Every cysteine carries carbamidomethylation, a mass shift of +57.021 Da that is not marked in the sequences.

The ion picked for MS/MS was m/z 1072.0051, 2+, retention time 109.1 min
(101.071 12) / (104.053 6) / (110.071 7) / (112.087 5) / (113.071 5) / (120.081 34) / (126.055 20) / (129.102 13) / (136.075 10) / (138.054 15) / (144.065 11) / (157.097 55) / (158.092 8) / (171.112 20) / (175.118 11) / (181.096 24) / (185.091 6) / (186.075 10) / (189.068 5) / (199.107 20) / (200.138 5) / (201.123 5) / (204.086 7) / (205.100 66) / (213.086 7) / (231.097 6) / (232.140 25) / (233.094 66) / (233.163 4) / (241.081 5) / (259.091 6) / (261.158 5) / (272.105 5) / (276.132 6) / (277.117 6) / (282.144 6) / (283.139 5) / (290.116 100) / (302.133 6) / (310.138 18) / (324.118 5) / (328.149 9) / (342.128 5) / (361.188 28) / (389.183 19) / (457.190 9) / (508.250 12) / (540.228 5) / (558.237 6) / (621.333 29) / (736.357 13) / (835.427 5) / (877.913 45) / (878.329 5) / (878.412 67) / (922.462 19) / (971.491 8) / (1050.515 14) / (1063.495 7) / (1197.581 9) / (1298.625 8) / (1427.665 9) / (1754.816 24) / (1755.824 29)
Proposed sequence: TMGVPTEETFQSVDLFEGR
ID confidence: 99%
Other contenders: none
Mods: none; Molecular formula: C93H143N23O33S; Theoretical neutral mass: 2141.9939 Da; Precursor error: +0.8 ppm; From protein: Calponin-homology (CH) domain-containing protein (Bma-cpn-3, A0A4E9FIT2); Residues: 98-116; Observed mass: 2141.996 Da
Peak identities:
175.118	y1+
232.140	y2+
508.250	y4+
621.333	y5+
736.357	y6+
835.427	y7+
922.462	y8+
1050.515	y9+
1197.581	y10+
1298.625	y11+
1427.665	y12+
1754.816	y15+
877.913	y15++
233.094	b2+
290.116	b3+
389.183	b4+
158.092	y1-NH3+
272.105	b3-H2O+
205.100	a2+
361.188	a4+
1063.495	parent-NH3++
129.102	internal GV-CO
157.097	internal GV
171.112	internal PT-CO
181.096	internal PT-H2O
189.068	internal MG
199.107	internal PT
213.086	internal TE-H2O
231.097	internal TE
233.163	internal LF-CO
241.081	internal EE-H2O
259.091	internal EE
261.158	internal LF
276.132	internal FQ
277.117	internal FE
302.133	internal SVD
310.138	internal PTE-H2O
328.149	internal PTE
457.190	internal PTEE
558.237	internal PTEET
101.071	imm. Q
104.053	imm. M
112.087	imm. R-NH3
120.081	imm. F
878.412	y15++ isotope
1755.824	y15+ isotope

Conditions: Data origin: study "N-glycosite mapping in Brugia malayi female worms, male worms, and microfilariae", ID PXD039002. Taxonomy: Brugia malayi. Recorded for this sample: material: microfilariae; time: microfilariae; treatment: PNGase F deglycosylation in 18O water; extract: total tryptic peptides (no enrichment). Proteins were subjected to digestion with trypsin. The instrument in this experiment was Q Exactive; ions were fragmented by HCD.